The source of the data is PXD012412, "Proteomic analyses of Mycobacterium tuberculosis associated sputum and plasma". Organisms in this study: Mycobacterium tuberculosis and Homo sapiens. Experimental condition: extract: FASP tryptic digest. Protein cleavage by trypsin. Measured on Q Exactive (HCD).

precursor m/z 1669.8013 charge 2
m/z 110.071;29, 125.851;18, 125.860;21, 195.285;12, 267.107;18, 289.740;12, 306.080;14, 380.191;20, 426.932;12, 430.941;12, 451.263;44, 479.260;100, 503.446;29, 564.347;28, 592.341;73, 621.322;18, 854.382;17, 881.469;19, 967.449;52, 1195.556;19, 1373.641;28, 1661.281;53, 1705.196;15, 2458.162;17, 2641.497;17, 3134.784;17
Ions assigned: {"Imm-H": 110.071, "int. EH": 267.107, "int. IEH": 380.191, "a4+": 451.263, "b4+": 479.260, "a5+": 564.347, "b5+": 592.341, "y5+": 621.322, "b15-NH3++": 854.382, "y7+": 881.469, "b8+": 967.449, "b10+": 1195.556, "y11+": 1373.641, "parent-NH3++": 1661.281, "b21+": 2458.162}
ID: VIEHIMEDLDTNADKQLSFEEFIMLMAR
Posterior probability: 0.90
Other candidates: none in contention
Theoretical neutral mass: 3337.6033 Da; Explained intensity: 75%; Bonds covered: 7 of 27; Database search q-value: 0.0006; Source protein: Protein S100-A9 (S100A9, P06702); Position in protein: 58-85; Species: Homo sapiens; Measured neutral mass: 3337.588 Da; Residues the ladder does not order: V1-H4, M6-D8, L9-D10, T11-L17, S18-E21, F22-I23, M24-R28